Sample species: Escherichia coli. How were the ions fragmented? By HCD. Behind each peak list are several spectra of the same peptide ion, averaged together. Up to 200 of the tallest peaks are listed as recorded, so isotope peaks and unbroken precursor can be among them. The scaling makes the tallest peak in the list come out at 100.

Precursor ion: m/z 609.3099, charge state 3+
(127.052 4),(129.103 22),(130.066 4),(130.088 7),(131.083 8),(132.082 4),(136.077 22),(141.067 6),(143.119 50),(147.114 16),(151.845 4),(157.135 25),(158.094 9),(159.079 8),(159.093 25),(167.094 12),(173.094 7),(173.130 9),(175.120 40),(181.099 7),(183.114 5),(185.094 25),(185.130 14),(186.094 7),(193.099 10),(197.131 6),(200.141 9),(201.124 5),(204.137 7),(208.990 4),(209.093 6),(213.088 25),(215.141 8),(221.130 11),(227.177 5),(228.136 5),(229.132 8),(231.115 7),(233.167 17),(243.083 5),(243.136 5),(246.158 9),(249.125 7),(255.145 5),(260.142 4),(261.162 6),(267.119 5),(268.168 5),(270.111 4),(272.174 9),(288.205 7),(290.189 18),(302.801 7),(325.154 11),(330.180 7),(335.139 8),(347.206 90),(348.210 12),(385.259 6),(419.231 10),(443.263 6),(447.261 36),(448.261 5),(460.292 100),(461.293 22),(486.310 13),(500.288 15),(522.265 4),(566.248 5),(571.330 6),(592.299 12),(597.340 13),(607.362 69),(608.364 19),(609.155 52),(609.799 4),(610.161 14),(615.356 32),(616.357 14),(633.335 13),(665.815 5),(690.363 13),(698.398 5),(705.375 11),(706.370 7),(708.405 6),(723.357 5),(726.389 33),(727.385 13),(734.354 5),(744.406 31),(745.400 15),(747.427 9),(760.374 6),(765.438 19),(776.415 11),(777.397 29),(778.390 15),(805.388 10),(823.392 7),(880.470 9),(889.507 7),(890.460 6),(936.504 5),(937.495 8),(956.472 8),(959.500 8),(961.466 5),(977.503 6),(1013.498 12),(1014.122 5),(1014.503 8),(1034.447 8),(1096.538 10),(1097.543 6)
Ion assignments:
mz,ion
158.094,y_1-NH3
175.120,y_1
229.132,y_2-NH3
233.167,a_2
246.158,y_2
261.162,b_2
270.111,int(PDG)
330.180,y_3-NH3
347.206,y_3
348.210,y_3 isotope
419.231,int(GTFI)
443.263,y_4-NH3
460.292,y_4
461.293,y_4 isotope
607.362,y_5
608.364,y_5 isotope
708.405,y_6
747.427,y_7-H2O
765.438,y_7
880.470,y_8
959.500,y_9-H2O
977.503,y_9
Plausible peptides: {"IFMIT[GG]EPDGTFITAR": "99%"}
PTMs: a diglycine remnant of ubiquitin on T5
Molecular formula: C82H128N20O25S
Bond coverage: 10 of 14
Source protein: Uncharacterized protein YcbX (ycbX, P75863)
Position in protein: 35-49